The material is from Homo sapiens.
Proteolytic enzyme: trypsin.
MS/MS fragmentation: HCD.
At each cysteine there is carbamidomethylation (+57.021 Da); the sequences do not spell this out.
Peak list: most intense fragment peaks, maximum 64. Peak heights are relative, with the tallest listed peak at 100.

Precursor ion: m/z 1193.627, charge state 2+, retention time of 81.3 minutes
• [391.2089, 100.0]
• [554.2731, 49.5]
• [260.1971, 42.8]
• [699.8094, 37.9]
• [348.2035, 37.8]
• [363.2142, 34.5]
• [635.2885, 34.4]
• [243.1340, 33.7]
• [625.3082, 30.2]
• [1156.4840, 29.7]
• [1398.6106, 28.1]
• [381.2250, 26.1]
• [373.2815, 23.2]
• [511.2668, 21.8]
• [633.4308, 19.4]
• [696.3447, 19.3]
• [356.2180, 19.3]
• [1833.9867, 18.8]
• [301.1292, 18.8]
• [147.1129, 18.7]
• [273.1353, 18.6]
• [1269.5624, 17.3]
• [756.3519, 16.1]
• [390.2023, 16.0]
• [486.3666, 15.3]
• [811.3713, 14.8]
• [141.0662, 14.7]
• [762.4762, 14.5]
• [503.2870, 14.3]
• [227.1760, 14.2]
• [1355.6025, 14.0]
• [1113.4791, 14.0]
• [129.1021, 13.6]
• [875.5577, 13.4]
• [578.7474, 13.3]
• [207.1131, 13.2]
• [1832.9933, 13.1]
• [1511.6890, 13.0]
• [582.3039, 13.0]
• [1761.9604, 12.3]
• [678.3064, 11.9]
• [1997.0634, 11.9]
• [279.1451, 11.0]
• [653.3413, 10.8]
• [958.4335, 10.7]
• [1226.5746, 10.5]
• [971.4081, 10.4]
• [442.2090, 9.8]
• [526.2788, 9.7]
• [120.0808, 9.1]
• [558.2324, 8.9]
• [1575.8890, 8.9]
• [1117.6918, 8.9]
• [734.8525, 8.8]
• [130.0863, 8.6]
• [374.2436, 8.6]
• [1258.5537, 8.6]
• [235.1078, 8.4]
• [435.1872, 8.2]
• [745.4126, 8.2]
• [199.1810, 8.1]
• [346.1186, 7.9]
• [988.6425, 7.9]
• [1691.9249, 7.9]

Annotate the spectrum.
147.1129 = y1; 260.1971 = y2; 373.2815 = y3; 486.3666 = y4; 633.4308 = y5; 762.4762 = y6; 875.5577 = y7; 988.6425 = y8; 1117.6918 = y9; 1575.8890 = y13; 1761.9604 = y15; 1832.9933 = y16; 141.0662 = b1; 391.2089 = b3; 554.2731 = b4; 625.3082 = b5; 696.3447 = b6; 811.3713 = b7; 971.4081 = b8; 1156.4840 = b10; 578.7474 = b10++; 1269.5624 = b11; 635.2885 = b11++; 1398.6106 = b12; 699.8094 = b12++; 1511.6890 = b13; 756.3519 = b13++; 129.1021 = y1-H2O; 130.0863 = y1-NH3; 363.2142 = a3; 526.2788 = a4; 199.1810 = int(IL-CO); 207.1131 = int(YA-CO); 227.1760 = int(IL); 235.1078 = int(YA); 243.1340 = int(LE); 273.1353 = int(HY-CO); 301.1292 = int(HY); 346.1186 = int(CGQ); 356.2180 = int(LEI); 374.2436 = int(FLL); 390.2023 = int(LEF); 503.2870 = int(ILEF); 120.0808 = imm F; 1833.9867 = y16 isotope

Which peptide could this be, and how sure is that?
(+43.01)-PLHYAADCGQLEILEFLLLK, 99%

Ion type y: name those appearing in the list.
y1, y2, y3, y4, y5, y6, y7, y8, y9, y13, y15 and y16.

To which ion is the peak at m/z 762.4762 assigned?
m/z 762.4762: y6, the last 6 residues (EFLLLK), charge 1+.